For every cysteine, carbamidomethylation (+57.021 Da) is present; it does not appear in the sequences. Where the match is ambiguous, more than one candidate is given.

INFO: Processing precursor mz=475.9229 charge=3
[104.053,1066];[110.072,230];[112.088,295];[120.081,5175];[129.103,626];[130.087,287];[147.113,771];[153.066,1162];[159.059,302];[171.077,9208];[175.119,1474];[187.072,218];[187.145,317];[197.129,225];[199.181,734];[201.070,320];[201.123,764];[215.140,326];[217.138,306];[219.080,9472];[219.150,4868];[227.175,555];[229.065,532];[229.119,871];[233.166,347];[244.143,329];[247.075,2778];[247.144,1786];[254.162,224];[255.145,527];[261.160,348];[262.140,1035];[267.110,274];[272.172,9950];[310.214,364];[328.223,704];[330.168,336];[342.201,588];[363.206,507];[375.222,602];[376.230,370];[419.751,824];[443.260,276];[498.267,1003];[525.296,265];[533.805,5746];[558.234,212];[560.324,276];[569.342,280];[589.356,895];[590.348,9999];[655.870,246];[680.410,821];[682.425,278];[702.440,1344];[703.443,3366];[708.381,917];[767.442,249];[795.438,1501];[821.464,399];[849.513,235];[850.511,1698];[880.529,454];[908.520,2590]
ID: DMLDLLARPEPR - 0.99
PTMs: none
Formula: C61H104N18O19S
Mass error: +1.6 ppm
Intensity explained: 52%
Bond coverage: 8 of 11
Source protein: SH3-like domain-containing protein (Pden_1942, A1B3E1)
Residues: 140-151
Residues the ladder does not order: D4-L5, A7-R8, P9-E10
Labelled peaks: 104.053 = immonium M; 112.088 = immonium R-NH3; 175.119 = y1; 199.181 = internal LL-CO; 201.123 = internal LD-CO; 219.080 = a2; 227.175 = internal LL; 229.065 = b2-H2O; 229.119 = internal LD; 247.075 = b2; 254.162 = y2-H2O; 255.145 = y2-NH3; 272.172 = y2; 342.201 = internal LDL; 363.206 = y6++; 419.751 = y7++; 498.267 = y4; 525.296 = y9-NH3++; 533.805 = y9++; 590.348 = y10++; 655.870 = y11++; 708.381 = y6-NH3; 821.464 = y7-NH3
Probably mixed in: VFLITLDK [z=2] - 147.113 = y1; 247.144 = b2; 262.140 = y2; 375.222 = y3; 589.356 = y5; 702.440 = y6; 849.513 = y7

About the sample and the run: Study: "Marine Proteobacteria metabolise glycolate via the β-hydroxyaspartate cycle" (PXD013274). Derived from Paracoccus denitrificans PD1222. Experimental condition: strain: PD1222; material: cells; time: mid-exponential phase; extract: SDS lysate, tryptic peptides (SP3). The digestion used trypsin. MS used: Q Exactive.